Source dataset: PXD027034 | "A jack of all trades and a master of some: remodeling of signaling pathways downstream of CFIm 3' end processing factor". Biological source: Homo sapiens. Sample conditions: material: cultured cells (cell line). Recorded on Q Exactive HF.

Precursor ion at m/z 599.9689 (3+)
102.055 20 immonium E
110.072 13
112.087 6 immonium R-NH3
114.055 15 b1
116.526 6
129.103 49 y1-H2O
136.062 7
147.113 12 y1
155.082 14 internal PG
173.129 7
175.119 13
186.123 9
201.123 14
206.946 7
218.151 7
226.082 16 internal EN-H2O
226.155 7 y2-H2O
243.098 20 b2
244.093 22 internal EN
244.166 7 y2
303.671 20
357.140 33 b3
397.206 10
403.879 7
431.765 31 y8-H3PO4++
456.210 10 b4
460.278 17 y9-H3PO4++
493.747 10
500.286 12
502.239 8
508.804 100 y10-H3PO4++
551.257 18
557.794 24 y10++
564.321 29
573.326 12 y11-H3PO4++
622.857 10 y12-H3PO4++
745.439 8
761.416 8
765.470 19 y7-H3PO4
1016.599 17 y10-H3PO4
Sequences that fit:
- (ac)-AENVVEPGPPS(ph)AKRPK (confidence 0.99)
Calculated mass: 1796.8822 Da; Precursor error: +1.5 ppm; Bonds covered: 7 of 15; Protein: Histone acetyltransferase p300 (EP300, Q09472); Species: Homo sapiens; Precursor neutral mass: 1796.885 Da